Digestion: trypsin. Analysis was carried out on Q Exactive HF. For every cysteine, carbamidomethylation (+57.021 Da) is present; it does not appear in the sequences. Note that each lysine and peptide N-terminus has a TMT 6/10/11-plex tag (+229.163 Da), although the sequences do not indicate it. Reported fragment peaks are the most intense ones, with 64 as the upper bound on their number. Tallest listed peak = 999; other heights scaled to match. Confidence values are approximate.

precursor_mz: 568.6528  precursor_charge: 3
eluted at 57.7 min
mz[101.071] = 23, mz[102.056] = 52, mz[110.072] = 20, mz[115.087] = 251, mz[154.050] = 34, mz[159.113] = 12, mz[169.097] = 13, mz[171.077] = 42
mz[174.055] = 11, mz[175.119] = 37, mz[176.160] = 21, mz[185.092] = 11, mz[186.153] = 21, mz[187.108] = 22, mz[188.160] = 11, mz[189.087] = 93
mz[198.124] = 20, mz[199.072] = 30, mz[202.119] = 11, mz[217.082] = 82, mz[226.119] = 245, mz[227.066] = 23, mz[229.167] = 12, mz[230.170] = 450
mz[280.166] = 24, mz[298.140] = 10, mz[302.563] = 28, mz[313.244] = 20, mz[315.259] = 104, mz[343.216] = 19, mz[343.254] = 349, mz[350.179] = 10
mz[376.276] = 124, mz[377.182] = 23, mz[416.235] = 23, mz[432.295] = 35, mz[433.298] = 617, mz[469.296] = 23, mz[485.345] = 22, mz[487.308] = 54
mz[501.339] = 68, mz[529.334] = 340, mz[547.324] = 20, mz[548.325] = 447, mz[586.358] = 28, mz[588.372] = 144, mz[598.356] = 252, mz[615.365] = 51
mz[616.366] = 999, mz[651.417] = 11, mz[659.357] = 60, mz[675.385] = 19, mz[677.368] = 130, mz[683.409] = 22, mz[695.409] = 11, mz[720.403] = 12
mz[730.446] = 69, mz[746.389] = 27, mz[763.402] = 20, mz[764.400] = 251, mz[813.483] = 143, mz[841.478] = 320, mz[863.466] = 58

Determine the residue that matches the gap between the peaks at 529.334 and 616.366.
Spacing 87.032 -> serine (S), residue mass 87.032.

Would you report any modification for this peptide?
No modifications to list.

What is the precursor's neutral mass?
1702.937 Da, where the mass equals 3 times (m/z − 1.00728).

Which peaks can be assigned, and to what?
y1 (376.276), y2 (433.298), y3 (548.325), y4 (677.368), y5 (764.400), y6 (863.466), b1 (343.254), b2 (529.334), b3 (616.366), b5 (841.478), y4-18 (659.357), y5-18 (746.389), b3-18 (598.356), b4-18 (695.409), a1 (315.259), a2 (501.339), a3 (588.372), a5 (813.483), int(VS-28) (159.113), int(VS-18) (169.097), int(SP) (185.092), int(VS) (187.108), int(SE-28) (189.087), int(PQ-28) (198.124), int(SE-18) (199.072), int(SE) (217.082), int(PQ) (226.119), imm. Q (101.071), imm. E (102.056), intact tag (230.170)

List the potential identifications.
LWSPQVSEDGK
Chance of being right: 0.99

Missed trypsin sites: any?
No.

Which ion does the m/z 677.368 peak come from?
Identity of m/z 677.368: y4 - the last 4 residues (EDGK), charge 1+.

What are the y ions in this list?
y1, y2, y3, y4, y5 and y6.